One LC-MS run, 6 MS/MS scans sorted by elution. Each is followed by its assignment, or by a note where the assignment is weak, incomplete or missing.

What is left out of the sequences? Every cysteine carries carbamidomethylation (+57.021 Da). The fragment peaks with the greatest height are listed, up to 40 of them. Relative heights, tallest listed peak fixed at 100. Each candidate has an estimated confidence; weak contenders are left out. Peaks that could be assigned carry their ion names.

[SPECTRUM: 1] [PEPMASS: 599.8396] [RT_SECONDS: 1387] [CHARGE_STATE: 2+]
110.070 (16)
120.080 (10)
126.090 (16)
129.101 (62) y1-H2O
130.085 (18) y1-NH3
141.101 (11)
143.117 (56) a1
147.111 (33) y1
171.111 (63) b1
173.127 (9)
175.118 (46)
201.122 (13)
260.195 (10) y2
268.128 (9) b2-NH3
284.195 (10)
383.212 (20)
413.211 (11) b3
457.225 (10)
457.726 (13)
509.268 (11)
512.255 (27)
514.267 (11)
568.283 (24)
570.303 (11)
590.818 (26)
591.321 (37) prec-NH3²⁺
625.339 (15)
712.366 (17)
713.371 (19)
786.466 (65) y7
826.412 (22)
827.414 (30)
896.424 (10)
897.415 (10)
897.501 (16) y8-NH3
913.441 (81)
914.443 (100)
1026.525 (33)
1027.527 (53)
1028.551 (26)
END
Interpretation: [+42.0106]-KNQPLSQTIK
Probability correct: 0.40
Other contenders: another sequence or form [0.60]
Measured neutral mass: 1197.665 Da

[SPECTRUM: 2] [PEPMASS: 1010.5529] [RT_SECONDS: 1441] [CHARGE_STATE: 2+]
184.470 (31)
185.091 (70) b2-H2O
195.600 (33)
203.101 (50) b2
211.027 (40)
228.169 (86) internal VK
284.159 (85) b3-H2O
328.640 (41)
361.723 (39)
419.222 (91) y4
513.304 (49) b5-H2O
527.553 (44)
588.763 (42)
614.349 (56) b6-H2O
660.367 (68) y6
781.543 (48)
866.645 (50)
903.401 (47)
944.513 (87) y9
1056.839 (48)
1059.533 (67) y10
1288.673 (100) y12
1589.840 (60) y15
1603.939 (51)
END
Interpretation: TTVKTTVTKDGLNLQGTNK at M+1
Probability correct: 0.90
Mods: none
Elemental formula: C85H151N25O31
Calculated mass: 2018.1008 Da
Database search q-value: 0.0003
From protein: Lipid/polyisoprenoid-binding YceI-like domain-containing protein (Fjoh_1780, A5FJ04)
Residues: 140-158
Taxon: Flavobacterium johnsoniae
Measured neutral mass: 2019.091 Da (M+1 peak)

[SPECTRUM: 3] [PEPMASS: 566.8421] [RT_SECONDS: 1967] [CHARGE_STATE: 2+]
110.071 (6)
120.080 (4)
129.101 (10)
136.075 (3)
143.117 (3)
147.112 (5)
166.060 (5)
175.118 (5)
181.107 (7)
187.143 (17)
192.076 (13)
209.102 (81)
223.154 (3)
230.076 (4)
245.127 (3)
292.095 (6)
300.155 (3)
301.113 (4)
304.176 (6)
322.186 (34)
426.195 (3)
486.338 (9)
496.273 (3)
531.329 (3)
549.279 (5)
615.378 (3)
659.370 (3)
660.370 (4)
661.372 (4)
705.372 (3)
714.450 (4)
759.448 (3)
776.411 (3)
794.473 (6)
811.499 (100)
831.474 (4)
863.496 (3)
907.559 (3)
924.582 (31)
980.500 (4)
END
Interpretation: unknown
Measured neutral mass: 1131.670 Da

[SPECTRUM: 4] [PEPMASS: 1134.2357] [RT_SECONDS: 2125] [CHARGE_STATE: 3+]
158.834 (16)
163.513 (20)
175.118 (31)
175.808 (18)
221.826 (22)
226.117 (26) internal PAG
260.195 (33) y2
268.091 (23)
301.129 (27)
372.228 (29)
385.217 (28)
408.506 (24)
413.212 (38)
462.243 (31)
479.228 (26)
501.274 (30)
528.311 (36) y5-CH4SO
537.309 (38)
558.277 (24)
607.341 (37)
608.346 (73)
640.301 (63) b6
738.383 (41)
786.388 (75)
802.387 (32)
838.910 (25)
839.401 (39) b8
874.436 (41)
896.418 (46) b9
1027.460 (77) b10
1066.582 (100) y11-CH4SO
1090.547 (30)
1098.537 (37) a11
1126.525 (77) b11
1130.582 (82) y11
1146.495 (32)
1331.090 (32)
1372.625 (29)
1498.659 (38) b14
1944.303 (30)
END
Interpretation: RPAEADAQGMVQEDETVSIKIPAGVVDGM[+15.9949]QLK at M+2
Probability correct: 0.85
Other contenders: another sequence or form [0.15]
Mods: oxidation on M29
Elemental formula: C143H240N40O51S2
Calculated mass: 3397.6858 Da
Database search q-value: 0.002
From protein: Chaperone protein DnaJ (dnaJ, A5F9S3)
Residues: 194-225
Taxon: Flavobacterium johnsoniae
Measured neutral mass: 3399.685 Da (M+2 peak)

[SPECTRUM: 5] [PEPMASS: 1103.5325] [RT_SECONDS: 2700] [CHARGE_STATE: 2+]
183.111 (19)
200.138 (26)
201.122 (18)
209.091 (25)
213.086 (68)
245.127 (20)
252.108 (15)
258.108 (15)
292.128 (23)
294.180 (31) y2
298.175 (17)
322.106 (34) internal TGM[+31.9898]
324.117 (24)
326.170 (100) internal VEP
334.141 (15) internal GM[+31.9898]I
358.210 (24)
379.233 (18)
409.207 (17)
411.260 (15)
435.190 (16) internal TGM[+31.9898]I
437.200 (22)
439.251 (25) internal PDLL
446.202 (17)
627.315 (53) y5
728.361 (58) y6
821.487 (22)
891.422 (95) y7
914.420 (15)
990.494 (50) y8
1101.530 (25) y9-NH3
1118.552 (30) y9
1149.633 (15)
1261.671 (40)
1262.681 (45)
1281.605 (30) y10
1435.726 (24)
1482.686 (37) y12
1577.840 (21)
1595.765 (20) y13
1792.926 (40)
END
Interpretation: GVEPDLLSNYQVYTGM[+31.9898]IFK
Probability correct: 0.35
Other contenders: another sequence or form [0.65]
Measured neutral mass: 2205.050 Da

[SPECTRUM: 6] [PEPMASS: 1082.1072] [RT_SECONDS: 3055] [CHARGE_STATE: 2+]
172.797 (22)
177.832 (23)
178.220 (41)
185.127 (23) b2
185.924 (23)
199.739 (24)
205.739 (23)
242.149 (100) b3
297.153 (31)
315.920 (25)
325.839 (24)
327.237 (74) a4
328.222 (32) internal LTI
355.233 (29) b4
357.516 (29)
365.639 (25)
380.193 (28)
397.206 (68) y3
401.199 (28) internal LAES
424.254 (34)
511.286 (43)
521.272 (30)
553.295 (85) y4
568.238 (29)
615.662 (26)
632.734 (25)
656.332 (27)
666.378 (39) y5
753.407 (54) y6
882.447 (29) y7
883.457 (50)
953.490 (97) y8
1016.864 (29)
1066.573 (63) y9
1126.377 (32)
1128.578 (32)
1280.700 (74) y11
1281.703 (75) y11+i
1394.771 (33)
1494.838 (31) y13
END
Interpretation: LAGINSLTITLLAESLK[+27.9949]SYK
Probability correct: 0.90
Mods: formylation on K17
Elemental formula: C98H167N23O31
Calculated mass: 2162.2198 Da
Precursor error: -9.2 ppm
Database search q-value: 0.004
From protein: Lipid/polyisoprenoid-binding YceI-like domain-containing protein (Fjoh_1781, A5FJ05)
Residues: 66-85
Taxon: Flavobacterium johnsoniae
Measured neutral mass: 2162.200 Da

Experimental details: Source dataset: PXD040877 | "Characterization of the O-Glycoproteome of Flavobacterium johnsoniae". Taxon: Flavobacterium johnsoniae UW101. Recorded for this sample: strain: UW101; material: soluble fraction; extract: SDS-PAGE gel bands, trypsin digest. The proteins underwent trypsin digestion. For these measurements the instrument was Orbitrap Fusion Lumos.